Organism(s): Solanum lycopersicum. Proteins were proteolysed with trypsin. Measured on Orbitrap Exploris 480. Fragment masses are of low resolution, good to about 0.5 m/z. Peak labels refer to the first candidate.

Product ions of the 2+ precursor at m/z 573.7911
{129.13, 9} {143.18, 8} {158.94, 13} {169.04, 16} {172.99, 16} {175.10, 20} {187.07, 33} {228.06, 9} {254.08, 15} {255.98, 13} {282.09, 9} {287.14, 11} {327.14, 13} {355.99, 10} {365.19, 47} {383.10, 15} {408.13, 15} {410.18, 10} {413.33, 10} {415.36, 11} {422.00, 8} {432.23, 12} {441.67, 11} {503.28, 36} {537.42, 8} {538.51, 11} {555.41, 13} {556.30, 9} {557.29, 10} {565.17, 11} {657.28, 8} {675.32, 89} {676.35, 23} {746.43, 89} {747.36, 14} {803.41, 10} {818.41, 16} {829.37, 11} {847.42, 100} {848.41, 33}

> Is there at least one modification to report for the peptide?
No, nothing to report.

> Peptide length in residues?
Peptide length = 11 residues.

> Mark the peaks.
175.10 y1
432.23 y3
503.28 y4
675.32 y6
746.43 y7
847.42 y8
187.07 b2
287.14 y2-NH3
557.29 y5-NH3
657.28 y6-H2O
829.37 y8-H2O
169.04 b2-H2O
282.09 b3-H2O
383.10 b4-H2O
676.35 y6 M+1
747.36 y7 M+1
848.41 y8 M+1

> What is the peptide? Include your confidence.
EGLTATAAQER
Assignment confidence: secure, 99%

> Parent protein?
Plasma membrane ATPase 1 (LHA1, P22180), residues 35 to 45; number of other genes with the same peptide: 1.

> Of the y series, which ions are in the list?
y1, y3, y4, y6, y7 and y8.